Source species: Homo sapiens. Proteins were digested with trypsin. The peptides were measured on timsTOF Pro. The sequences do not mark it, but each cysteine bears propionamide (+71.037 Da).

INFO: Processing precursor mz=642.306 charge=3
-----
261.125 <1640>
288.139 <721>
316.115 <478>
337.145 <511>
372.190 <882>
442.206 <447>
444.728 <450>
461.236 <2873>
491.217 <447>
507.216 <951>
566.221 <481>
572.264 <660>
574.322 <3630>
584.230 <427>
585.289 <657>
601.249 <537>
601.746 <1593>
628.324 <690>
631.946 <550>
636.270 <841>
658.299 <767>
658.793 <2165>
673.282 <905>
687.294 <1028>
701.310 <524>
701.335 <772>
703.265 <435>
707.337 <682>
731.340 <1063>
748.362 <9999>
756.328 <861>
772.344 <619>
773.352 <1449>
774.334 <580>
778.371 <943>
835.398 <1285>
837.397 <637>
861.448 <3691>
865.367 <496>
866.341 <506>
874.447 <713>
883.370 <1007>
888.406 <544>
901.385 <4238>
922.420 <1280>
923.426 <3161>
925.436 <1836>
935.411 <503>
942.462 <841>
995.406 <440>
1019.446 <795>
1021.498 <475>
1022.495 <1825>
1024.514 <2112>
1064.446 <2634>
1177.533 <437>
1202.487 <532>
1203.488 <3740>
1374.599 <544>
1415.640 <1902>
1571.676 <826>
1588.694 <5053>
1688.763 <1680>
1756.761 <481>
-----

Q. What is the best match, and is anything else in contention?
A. VDKNDEAEYICIAENK (0.99)

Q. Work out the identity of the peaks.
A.
y4 461.236
y5 574.322
y6 748.362
y7 861.448
y8 1024.514
b5 572.264
b6 701.310
b7 772.344
b8 901.385
b9 1064.446
b10 1177.533
y3-H2O 372.190
y6-NH3 731.340
b8-H2O 883.370
internal DEA 316.115

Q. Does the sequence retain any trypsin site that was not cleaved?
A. Yes, 1; the enzyme did not cut after K3.

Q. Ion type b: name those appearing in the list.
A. b5, b6, b7, b8, b9 and b10.

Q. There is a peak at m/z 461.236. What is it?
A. You are looking at y4 at m/z 461.236, which corresponds to the last 4 residues (AENK), charge 1+.

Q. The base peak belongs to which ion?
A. The ion observed at m/z 748.362 is y6. It represents the last 6 residues (CIAENK), charge 1+.